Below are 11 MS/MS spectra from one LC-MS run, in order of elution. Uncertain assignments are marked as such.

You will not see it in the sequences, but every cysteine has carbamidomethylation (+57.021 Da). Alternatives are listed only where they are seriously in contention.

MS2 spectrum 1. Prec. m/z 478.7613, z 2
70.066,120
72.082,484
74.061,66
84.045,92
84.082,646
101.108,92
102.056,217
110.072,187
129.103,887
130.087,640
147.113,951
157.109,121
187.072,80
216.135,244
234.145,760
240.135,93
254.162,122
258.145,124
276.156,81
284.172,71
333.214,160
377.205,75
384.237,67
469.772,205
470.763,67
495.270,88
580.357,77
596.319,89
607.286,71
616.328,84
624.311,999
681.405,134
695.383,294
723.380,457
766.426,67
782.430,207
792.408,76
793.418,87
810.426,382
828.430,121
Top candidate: RPSPGEVSK
Estimated confidence: 99%
Calculated monoisotopic mass: 955.5087 Da
Identified fragments: [(147.113, "y1"), (234.145, "y2"), (333.214, "y3"), (616.328, "y6"), (254.162, "b2"), (495.270, "b5"), (624.311, "b6"), (723.380, "b7"), (129.103, "y1-18"), (130.087, "y1-17"), (216.135, "y2-18"), (607.286, "b6-17"), (792.408, "b8-18"), (596.319, "a6"), (695.383, "a7"), (187.072, "int(GE)"), (70.066, "imm P"), (72.082, "imm V"), (84.045, "imm E-18"), (84.082, "imm K-17"), (101.108, "imm K"), (102.056, "imm E")]

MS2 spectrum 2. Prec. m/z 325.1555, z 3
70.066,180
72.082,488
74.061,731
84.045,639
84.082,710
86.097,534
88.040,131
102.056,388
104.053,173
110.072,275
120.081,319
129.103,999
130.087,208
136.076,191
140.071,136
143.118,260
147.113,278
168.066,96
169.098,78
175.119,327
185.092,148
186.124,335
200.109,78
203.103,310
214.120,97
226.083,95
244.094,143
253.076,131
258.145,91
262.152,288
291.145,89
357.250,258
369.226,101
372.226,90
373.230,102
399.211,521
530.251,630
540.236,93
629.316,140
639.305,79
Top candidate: TENVMHSR
Estimated confidence: 99%
Calculated monoisotopic mass: 972.4447 Da
Identified fragments: [(175.119, "y1"), (262.152, "y2"), (399.211, "y3"), (200.109, "y3^2"), (530.251, "y4"), (629.316, "y5"), (74.061, "a1"), (203.103, "a2"), (72.082, "imm V"), (84.045, "imm E-18"), (102.056, "imm E"), (104.053, "imm M"), (110.072, "imm H")]

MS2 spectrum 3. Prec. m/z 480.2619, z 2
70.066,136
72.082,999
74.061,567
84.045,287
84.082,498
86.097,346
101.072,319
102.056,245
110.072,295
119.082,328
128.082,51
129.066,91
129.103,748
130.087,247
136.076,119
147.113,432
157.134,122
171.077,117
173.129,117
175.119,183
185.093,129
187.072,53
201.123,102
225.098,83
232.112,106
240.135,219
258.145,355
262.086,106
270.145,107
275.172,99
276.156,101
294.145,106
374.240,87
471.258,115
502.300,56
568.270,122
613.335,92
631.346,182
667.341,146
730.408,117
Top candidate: QTVEQVQK
Estimated confidence: 99%
Calculated monoisotopic mass: 958.5084 Da
Identified fragments: [(147.113, "y1"), (275.172, "y2"), (374.240, "y3"), (502.300, "y4"), (631.346, "y5"), (730.408, "y6"), (129.103, "y1-18"), (130.087, "y1-17"), (258.145, "y2-17"), (613.335, "y5-18"), (568.270, "b5-18"), (667.341, "b6-18"), (101.072, "a1"), (471.258, "p-18^2"), (72.082, "imm V"), (74.061, "imm T"), (84.045, "imm E-18"), (84.082, "imm K-17"), (102.056, "imm E")]

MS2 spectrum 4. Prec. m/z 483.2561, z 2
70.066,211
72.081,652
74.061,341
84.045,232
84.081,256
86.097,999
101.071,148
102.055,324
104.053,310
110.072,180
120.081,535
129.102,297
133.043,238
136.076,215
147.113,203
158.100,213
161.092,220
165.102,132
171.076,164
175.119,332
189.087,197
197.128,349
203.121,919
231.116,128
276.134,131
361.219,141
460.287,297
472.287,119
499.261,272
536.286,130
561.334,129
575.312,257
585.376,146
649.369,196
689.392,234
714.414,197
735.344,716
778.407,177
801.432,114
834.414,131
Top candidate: [-17.0265]-QLEISHQK
Estimated confidence: 55%
Identified fragments: [(147.113, "y1"), (499.261, "y4"), (129.102, "y1-18"), (84.045, "a1"), (197.128, "a2"), (84.081, "imm K-17"), (86.097, "imm L/I"), (101.071, "imm Q"), (102.055, "imm E"), (110.072, "imm H")]
Probable co-eluting peptide: MVCDVVSR [z=2] - y1 175.119, b2 231.116, y3 361.219, y4 460.287, y5 575.312, y6 735.344, y7 834.414

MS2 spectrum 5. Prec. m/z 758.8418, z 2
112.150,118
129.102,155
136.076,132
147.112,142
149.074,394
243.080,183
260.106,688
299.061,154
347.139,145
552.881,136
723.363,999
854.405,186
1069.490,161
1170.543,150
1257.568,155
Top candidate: MQSTGSAMPASSSFK
Estimated confidence: 90%
Calculated monoisotopic mass: 1515.6698 Da
Identified fragments: [(147.112, "y1"), (723.363, "y7"), (854.405, "y8"), (1069.490, "y11"), (1170.543, "y12"), (1257.568, "y13"), (260.106, "b2"), (347.139, "b3"), (129.102, "y1-18"), (243.080, "b2-17")]

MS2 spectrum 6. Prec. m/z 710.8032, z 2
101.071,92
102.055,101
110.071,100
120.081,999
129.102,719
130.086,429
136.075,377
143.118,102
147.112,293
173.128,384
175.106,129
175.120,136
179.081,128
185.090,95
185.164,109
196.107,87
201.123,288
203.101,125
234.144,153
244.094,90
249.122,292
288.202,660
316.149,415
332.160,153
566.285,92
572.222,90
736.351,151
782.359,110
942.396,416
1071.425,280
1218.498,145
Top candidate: TTFECTDYDLR
Estimated confidence: 99%
Calculated monoisotopic mass: 1419.5976 Da
Identified fragments: [(175.120, "y1"), (288.202, "y2"), (566.285, "y4"), (782.359, "y6"), (942.396, "y7"), (1071.425, "y8"), (1218.498, "y9"), (203.101, "b2"), (185.090, "b2-18"), (332.160, "b3-18"), (175.106, "a2"), (249.122, "int(TF)"), (102.055, "imm E"), (120.081, "imm F"), (136.075, "imm Y")]

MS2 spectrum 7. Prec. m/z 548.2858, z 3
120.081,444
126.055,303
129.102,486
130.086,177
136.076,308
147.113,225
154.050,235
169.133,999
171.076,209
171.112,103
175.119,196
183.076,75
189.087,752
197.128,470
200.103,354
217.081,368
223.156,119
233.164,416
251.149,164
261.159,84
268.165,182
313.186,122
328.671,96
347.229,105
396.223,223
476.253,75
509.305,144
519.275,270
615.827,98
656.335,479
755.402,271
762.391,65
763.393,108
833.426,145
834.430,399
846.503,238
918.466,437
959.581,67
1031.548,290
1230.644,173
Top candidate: SEPVAQIYVHGDSLK
Estimated confidence: 99%
Calculated monoisotopic mass: 1641.8362 Da
Identified fragments: [(147.113, "y1"), (347.229, "y3"), (519.275, "y5"), (656.335, "y6"), (328.671, "y6^2"), (755.402, "y7"), (918.466, "y8"), (1031.548, "y9"), (1230.644, "y11"), (615.827, "y11^2"), (217.081, "b2"), (129.102, "y1-18"), (130.086, "y1-17"), (189.087, "a2"), (268.165, "int(PVA)"), (313.186, "int(AQI)"), (396.223, "int(PVAQ)"), (476.253, "int(AQIY)"), (509.305, "int(PVAQI)"), (136.076, "imm Y")]

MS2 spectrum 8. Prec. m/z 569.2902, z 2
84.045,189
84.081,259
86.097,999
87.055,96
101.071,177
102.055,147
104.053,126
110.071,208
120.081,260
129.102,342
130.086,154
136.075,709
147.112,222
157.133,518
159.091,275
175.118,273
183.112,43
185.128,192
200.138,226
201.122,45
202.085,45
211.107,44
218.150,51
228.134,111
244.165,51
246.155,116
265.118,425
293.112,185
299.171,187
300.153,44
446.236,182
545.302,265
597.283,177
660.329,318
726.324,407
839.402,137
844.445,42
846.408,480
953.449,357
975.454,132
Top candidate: AINIEMYQR
Estimated confidence: 99%
Calculated monoisotopic mass: 1136.5648 Da
Identified fragments: [(175.118, "y1"), (597.283, "y4"), (726.324, "y5"), (839.402, "y6"), (953.449, "y7"), (185.128, "b2"), (299.171, "b3"), (157.133, "a2"), (200.138, "int(IN-28)"), (228.134, "int(IN)"), (84.045, "imm E-18"), (86.097, "imm L/I"), (87.055, "imm N"), (101.071, "imm Q"), (102.055, "imm E"), (104.053, "imm M"), (136.075, "imm Y")]

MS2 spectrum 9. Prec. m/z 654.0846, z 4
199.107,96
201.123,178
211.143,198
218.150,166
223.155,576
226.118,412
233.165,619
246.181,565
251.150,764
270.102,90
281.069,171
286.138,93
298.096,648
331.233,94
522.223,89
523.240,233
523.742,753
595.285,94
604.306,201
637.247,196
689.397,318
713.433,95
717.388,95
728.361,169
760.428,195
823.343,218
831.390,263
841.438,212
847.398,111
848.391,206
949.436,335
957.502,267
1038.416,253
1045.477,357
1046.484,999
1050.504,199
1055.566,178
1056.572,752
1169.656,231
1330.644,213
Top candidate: LKQTFAPQSGPQSSSDILEHTDVK
Estimated confidence: 60%
Identified fragments: [(246.181, "y2"), (728.361, "y6"), (841.438, "y7"), (1330.644, "y12"), (689.397, "b6")]

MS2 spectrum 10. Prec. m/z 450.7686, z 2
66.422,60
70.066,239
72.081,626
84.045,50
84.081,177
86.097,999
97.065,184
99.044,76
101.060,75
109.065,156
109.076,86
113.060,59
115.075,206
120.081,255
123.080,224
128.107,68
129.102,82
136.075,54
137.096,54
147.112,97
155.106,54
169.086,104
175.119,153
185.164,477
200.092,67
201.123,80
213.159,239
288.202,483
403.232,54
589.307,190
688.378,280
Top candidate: VLVWDLR
Estimated confidence: 99%
Calculated monoisotopic mass: 899.5229 Da
Identified fragments: [(175.119, "y1"), (288.202, "y2"), (403.232, "y3"), (589.307, "y4"), (688.378, "y5"), (213.159, "b2"), (185.164, "a2"), (72.081, "imm V"), (86.097, "imm L/I")]

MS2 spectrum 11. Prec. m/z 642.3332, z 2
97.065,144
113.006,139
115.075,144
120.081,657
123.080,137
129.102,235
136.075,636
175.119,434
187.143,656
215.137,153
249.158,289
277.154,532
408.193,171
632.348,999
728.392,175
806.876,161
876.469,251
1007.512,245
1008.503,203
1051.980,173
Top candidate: LYMMLPVFNR
Estimated confidence: 90%
Calculated monoisotopic mass: 1282.6566 Da
Identified fragments: [(175.119, "y1"), (632.348, "y5"), (876.469, "y7"), (1007.512, "y8"), (277.154, "b2"), (408.193, "b3"), (249.158, "a2"), (120.081, "imm F"), (136.075, "imm Y")]

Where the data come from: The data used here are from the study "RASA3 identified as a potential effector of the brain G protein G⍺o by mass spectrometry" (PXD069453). Sampled organism(s): Mus musculus. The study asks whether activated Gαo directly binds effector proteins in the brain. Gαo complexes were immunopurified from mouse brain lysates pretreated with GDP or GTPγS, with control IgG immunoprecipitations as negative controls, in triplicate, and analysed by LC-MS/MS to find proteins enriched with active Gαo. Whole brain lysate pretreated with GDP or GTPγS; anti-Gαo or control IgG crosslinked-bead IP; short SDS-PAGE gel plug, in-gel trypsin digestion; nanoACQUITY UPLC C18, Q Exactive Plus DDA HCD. The digesting enzyme was trypsin. Spectrometer: Q Exactive Plus.